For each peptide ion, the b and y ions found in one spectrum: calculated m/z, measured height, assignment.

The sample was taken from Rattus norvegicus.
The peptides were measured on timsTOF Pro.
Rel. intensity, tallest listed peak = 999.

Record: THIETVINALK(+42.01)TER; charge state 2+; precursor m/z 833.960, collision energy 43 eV
(239.114 679) = b2+
(352.198 999) = b3+
(405.209 679) = y3+
(481.241 744) = b4+
(575.315 292) = y4+
(582.288 801) = b5+
(681.357 443) = b6+
(688.399 584) = y5+
(759.436 104) = y6+
(794.441 358) = b7+
(873.479 368) = y7+
(979.521 377) = b9+
(986.563 820) = y8+
(1085.631 386) = y9+
(1186.679 622) = y10+
(1315.722 264) = y11+
(1428.806 292) = y12+

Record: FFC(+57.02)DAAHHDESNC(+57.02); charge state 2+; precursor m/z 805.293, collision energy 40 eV
(295.144 882) = b2+
(455.175 999) = b3+
(509.166 504) = y4+
(570.202 611) = b4+
(624.193 941) = y5+
(712.276 388) = b6+
(761.252 727) = y6+
(849.335 582) = b7+
(898.311 630) = y7+
(969.348 495) = y8+
(1155.412 97) = y10+
(1317.495 378) = b11+

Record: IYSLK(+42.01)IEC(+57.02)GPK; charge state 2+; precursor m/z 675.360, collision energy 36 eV
(244.166 340) = y2+
(277.155 475) = b2+
(301.187 456) = y3+
(364.187 315) = b3+
(461.218 461) = y4+
(590.260 354) = y5+
(647.376 529) = b5+
(703.344 878) = y6+
(760.460 500) = b6+
(873.450 999) = y7+
(889.503 145) = b7+
(986.534 170) = y8+
(1073.566 650) = y9+
(1236.629 179) = y10+